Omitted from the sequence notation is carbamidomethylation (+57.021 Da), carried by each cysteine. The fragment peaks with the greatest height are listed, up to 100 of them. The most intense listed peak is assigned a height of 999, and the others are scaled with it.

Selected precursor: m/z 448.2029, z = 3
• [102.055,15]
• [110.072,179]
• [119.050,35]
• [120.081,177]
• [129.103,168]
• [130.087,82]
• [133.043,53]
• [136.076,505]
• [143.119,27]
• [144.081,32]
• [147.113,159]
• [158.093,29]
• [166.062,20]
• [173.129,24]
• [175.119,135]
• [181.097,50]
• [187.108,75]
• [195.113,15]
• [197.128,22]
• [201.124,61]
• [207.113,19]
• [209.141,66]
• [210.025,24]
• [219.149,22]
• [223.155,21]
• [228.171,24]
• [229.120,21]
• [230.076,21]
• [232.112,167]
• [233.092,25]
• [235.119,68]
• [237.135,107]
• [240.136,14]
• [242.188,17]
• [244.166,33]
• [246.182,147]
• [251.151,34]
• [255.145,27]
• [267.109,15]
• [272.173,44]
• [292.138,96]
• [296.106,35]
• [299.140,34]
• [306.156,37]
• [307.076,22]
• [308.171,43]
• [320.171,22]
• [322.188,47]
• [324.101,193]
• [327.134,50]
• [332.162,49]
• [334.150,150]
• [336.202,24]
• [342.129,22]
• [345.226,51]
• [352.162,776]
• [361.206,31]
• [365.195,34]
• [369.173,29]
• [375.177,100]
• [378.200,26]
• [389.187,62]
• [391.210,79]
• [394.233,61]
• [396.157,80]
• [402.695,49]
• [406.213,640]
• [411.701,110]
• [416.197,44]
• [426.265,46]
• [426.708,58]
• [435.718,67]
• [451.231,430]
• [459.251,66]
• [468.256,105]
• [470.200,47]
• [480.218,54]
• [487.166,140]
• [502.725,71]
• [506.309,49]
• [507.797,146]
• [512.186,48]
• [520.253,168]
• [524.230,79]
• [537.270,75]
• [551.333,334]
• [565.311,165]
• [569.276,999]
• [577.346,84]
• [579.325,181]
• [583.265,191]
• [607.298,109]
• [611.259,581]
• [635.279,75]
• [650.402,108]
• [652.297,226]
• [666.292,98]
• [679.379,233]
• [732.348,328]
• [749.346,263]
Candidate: DVHVCYYCVK
Reliability: 0.99
Modified residues: only the fixed ones
Monoisotopic mass: 1341.5846 Da
Mass error: +1.7 ppm
Bonds covered: 7 of 9
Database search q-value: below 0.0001
Observed mass: 1341.587 Da
Order not shown by the fragments: D1-H3
Marked peaks:
m/z 569.28: y4
m/z 352.16: b3
m/z 406.21: y3
m/z 611.26: b5
m/z 136.08: Y immonium
m/z 451.23: b4
m/z 324.10: internal CY
m/z 583.27: a5
m/z 110.07: H immonium
m/z 129.10: y1-H2O
m/z 147.11: y1
m/z 334.15: b3-H2O
m/z 246.18: y2
m/z 487.17: internal CYY
m/z 237.14: internal VH
m/z 130.09: y1-NH3
m/z 187.11: a2
m/z 209.14: internal VH-CO
m/z 389.19: y3-NH3
m/z 133.04: C(cam) immonium
m/z 327.13: internal YY
m/z 296.11: internal CY-CO
m/z 299.14: internal YY-CO
m/z 336.20: internal VHV
m/z 228.17: y2-H2O

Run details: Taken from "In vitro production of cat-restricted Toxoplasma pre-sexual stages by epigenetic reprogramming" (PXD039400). The study covers Homo sapiens and Toxoplasma gondii RH. The sample: strain: RH AP2XII-1 mAID / AP2XI-2 mAID; material: infected human foreskin fibroblast cells; genotype: AP2XII-1 and AP2XI-2 conditional double knockdown (auxin-inducible degron); treatment: indole-3-acetic acid (AP2 depletion); time: 48 h; medium: DMEM with 10% fetal bovine serum. Proteins were subjected to digestion with trypsin. Instrument = Q Exactive HF.